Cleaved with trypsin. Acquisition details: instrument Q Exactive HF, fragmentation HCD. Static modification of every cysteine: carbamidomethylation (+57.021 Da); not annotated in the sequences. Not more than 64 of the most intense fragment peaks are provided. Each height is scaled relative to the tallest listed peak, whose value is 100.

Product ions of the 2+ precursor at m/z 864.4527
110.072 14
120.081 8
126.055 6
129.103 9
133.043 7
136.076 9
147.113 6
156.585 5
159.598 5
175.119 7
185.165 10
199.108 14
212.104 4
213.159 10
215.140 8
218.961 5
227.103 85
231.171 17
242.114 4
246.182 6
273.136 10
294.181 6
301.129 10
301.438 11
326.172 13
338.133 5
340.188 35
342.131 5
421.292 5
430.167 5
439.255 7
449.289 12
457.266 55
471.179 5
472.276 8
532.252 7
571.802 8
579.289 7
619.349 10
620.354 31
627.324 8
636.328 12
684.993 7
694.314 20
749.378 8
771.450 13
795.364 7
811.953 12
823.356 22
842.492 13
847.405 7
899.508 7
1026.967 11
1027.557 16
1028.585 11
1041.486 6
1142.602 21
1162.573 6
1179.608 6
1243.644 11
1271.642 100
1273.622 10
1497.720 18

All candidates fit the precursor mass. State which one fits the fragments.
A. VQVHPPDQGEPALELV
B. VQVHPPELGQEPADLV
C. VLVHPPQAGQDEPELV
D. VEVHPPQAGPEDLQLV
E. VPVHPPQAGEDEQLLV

VLVHPPQAGQDEPELV, candidate C.

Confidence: 99%
Explained peaks: immonium H (110.072); a2 (185.165); internal EP-CO (199.108); b2 (213.159); internal EP (227.103); y2 (231.171); internal PEL (340.188); internal DEP (342.131); a4 (421.292); y4-H2O (439.255); b4 (449.289); y4 (457.266); b11^2 (571.802); internal PPQAGQ (579.289); b12-H2O^2 (627.324); b12^2 (636.328); b14^2 (749.378); b7 (771.450); b8 (842.492); b9 (899.508); b10 (1027.557); b11 (1142.602); a12 (1243.644); b12 (1271.642); b14 (1497.720)